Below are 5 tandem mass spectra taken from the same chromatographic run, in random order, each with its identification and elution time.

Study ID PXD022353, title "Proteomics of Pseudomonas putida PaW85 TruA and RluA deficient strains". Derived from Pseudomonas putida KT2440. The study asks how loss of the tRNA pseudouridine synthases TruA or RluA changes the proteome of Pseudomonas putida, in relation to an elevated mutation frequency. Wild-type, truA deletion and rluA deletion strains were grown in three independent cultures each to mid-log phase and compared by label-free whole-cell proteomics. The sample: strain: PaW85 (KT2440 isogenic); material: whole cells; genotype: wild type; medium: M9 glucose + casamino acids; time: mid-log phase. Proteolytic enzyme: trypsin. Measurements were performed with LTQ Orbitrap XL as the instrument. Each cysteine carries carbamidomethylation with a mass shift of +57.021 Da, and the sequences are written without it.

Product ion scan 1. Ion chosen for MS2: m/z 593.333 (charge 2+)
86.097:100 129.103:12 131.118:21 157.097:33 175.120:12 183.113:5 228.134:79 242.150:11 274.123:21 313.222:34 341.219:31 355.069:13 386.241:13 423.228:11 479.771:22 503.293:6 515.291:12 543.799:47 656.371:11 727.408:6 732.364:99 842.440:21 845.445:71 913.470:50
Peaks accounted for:
ion	m/z
y1 +R	175.120
y4 +AKE	503.293
y6 +ND	732.364
y7 +I	845.445
y7^2	423.228
y8^2 +L	479.771
y9^2 +A	515.291
y10^2 +G	543.799
b2 +VG	157.097
b3 +A	228.134
b4 +L	341.219
a2	129.103
a4	313.222
int GAL	242.150
immonium L/I	86.097
Best match: VGALINDAKER, probability 0.99
Probably mixed in: ICADAGVNPAAK [z=2] - b2 274.123, y4 386.241, y7 656.371, y8 727.408, y9 842.440, y10 913.470
RT (min): 57.1

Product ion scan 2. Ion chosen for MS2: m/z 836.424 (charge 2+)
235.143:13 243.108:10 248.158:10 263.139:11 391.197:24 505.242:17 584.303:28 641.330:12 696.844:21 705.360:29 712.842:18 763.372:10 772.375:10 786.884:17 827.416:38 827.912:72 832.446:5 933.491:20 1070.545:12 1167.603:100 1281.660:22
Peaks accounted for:
ion	m/z
y2 +TK	248.158
y7	832.446
y8 +T	933.491
y9 +H	1070.545
y10 +P	1167.603
y10^2	584.303
y11 +N	1281.660
y11^2	641.330
y12^2 +Q	705.360
y13^2 +Y	786.884
b2 +VY	263.139
b3 +Q	391.197
b4 +N	505.242
b12^2	712.842
b13^2 +T	763.372
y12-17^2	696.844
a2	235.143
precursor-18^2	827.416
precursor-17^2	827.912
int QN	243.108
Best match: VYQNPHTGERIETK, probability 0.99
RT (min): 37.8

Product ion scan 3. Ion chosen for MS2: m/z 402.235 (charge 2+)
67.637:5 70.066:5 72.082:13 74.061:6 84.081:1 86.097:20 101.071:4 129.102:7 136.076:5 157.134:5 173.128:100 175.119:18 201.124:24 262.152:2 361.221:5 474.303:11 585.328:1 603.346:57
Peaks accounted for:
ion	m/z
y1 +R	175.119
y2 +S	262.152
y3 +V	361.221
y4 +L	474.303
y5 +E	603.346
b2 +TV	201.124
a1	74.061
a2	173.128
immonium V	72.082
immonium L/I	86.097
Best match: TVELVSR, probability 0.99
RT (min): 58.6

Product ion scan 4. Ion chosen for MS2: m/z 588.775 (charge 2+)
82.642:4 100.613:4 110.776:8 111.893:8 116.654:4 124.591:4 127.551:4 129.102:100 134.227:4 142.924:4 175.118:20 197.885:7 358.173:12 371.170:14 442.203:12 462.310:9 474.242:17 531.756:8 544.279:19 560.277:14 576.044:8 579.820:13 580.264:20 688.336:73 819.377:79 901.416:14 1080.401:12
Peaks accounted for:
ion	m/z
y1 +R	175.118
y4 +QQE	560.277
y5 +Q	688.336
y6 +M	819.377
y7^2 +K	474.242
y8^2 +D	531.756
b4	358.173
precursor-17^2	580.264
Best match: GGDKMQQQER, probability 0.99
RT (min): 24.3

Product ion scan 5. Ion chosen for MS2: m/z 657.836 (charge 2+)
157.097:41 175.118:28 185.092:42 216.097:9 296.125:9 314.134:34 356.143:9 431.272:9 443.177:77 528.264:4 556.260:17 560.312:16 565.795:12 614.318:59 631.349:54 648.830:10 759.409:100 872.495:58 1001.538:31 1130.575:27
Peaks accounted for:
ion	m/z
y1 +R	175.118
y3 +QK	431.272
y4 +E	560.312
y5 +A	631.349
y6 +Q	759.409
y7 +I	872.495
y8 +E	1001.538
y9 +E	1130.575
y9^2	565.795
y10^2 +P	614.318
b2 +SP	185.092
b3 +E	314.134
b4 +E	443.177
b5 +I	556.260
b3-18	296.125
a2	157.097
a5	528.264
precursor-18^2	648.830
int PEE	356.143
Best match: SPEEIQAEQKR, probability 0.99
RT (min): 36.7